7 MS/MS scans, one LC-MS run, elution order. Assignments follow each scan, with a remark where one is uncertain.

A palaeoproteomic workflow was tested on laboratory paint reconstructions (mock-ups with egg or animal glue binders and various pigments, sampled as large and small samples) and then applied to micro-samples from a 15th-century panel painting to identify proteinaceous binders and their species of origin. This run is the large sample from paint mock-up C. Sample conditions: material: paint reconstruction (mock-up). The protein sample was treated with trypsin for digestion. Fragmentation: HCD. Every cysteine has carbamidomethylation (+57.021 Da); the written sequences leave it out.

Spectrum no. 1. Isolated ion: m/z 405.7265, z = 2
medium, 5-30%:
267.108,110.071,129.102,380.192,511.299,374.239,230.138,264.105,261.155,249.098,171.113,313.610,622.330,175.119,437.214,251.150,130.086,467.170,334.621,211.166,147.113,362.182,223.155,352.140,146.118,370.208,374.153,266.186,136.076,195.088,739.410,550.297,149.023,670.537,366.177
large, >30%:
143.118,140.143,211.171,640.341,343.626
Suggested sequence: AVEHINK (probable, 90%)
Backbone bonds with an ion: 6 of 6
Peaks accounted for:
147.113: y1
261.155: y2
374.239: y3
511.299: y4
640.341: y5
739.410: y6
370.208: y6^2
171.113: b2
437.214: b4
550.297: b5
129.102: y1-H2O
130.086: y1-NH3
622.330: y5-H2O
143.118: a2
223.155: int. HI-CO
249.098: int. EH-H2O
251.150: int. HI
267.108: int. EH
362.182: int. EHI-H2O
366.177: int. VEH
380.192: int. EHI
110.071: immonium H

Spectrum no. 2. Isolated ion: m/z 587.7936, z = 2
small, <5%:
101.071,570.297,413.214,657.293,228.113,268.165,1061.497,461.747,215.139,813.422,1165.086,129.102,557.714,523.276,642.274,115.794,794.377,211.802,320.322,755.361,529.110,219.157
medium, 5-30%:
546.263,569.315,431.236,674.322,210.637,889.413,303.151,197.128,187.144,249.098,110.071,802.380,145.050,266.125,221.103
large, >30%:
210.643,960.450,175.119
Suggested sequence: LTASQQN(+0.98)QQR (probable, 90%); alternatively LTASQQNQQ(+0.98)R (outside chance, 5%)
Positional isomers that this scan does not fully resolve.
Backbone bonds with an ion: 8 of 9; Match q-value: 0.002; Taxon: Gallus gallus
Peaks accounted for (top candidate):
175.119: y1
431.236: y3
546.263: y4
674.322: y5
802.380: y6
889.413: y7
960.450: y8
1061.497: y9
215.139: b2
657.293: y5-NH3
197.128: b2-H2O
268.165: b3-H2O
187.144: a2
101.071: immonium Q

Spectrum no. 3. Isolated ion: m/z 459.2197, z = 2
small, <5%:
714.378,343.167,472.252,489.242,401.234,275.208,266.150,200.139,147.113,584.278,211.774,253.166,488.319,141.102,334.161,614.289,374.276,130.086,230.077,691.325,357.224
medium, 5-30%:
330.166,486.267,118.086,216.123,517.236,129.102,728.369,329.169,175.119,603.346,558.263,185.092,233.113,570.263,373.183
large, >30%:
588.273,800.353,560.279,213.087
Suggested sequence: SERGSAPDV (secure, 99%)
Backbone bonds with an ion: 5 of 8; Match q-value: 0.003
Peaks accounted for:
118.086: y1
233.113: y2
330.166: y3
373.183: b3
517.236: b5
588.273: b6
343.167: b7^2
800.353: b8
570.263: b6-H2O
334.161: b7-H2O^2
489.242: a5
560.279: a6
185.092: int. PD-CO
213.087: int. PD

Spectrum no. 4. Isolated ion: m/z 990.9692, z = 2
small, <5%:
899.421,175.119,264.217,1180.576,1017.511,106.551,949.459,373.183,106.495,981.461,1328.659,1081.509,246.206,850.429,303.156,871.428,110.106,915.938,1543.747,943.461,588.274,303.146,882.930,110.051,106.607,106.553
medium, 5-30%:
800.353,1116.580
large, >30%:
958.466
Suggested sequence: SERGSAPDVPM(+15.99)QNYGSLR via the M+1 peak (probable, 90%)
Backbone bonds with an ion: 5 of 17; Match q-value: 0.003
Peaks accounted for:
175.119: y1
1081.509: y9
1180.576: y10
373.183: b3
588.274: b6
800.353: b8
899.421: b9
1017.511: y9-CH4SO
1116.580: y10-CH4SO
1328.659: y12-CH4SO
1543.747: y15-CH4SO
871.428: a9
958.466: precursor-CH4SO^2
981.461: precursor-H2O^2

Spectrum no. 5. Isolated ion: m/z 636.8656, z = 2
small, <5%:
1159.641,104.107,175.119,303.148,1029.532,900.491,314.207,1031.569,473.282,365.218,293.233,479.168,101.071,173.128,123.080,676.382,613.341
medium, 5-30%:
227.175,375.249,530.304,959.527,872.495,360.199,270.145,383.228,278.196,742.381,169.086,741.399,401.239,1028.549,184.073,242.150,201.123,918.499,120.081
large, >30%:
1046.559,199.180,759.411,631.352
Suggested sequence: LISSLQTGIGRQ (secure, 99%)
Backbone bonds with an ion: 9 of 11; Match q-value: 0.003; Taxon: Gallus gallus
Peaks accounted for:
360.199: y3
473.282: y4
530.304: y5
631.352: y6
759.411: y7
872.495: y8
959.527: y9
1046.559: y10
1159.641: y11
227.175: b2
314.207: b3
401.239: b4
613.341: y6-H2O
741.399: y7-H2O
742.381: y7-NH3
1028.549: y10-H2O
1029.532: y10-NH3
383.228: b4-H2O
199.180: a2
173.128: int. IS-CO
201.123: int. IS
242.150: int. LQ
101.071: immonium Q

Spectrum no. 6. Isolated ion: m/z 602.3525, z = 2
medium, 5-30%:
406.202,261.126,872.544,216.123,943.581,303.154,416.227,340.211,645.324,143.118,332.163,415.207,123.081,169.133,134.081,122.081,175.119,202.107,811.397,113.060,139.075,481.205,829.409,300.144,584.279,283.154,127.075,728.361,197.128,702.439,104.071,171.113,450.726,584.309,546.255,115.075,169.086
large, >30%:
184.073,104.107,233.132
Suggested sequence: M(+15.99)LAAVVLLETK (uncertain, 40%)
Peaks accounted for:
702.439: y6
872.544: y8
943.581: y9
261.126: b2
332.163: b3
197.128: b2-CH4SO
233.132: a2

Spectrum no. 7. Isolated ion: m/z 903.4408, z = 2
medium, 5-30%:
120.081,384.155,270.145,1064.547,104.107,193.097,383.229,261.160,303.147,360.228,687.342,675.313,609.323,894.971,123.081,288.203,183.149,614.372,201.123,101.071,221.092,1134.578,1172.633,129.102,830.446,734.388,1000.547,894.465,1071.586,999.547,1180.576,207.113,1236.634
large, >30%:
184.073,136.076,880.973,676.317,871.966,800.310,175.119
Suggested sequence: GYYANTATDIVEM(+15.99)ALR via the M+2 peak (uncertain, 50%)
Peaks accounted for:
175.119: y1
288.203: y2
734.388: y6
1134.578: y10
221.092: b2
384.155: b3
830.446: y7-NH3
999.547: y9-CH4SO
193.097: a2
136.076: immonium Y
1000.547: y9-CH4SO isotope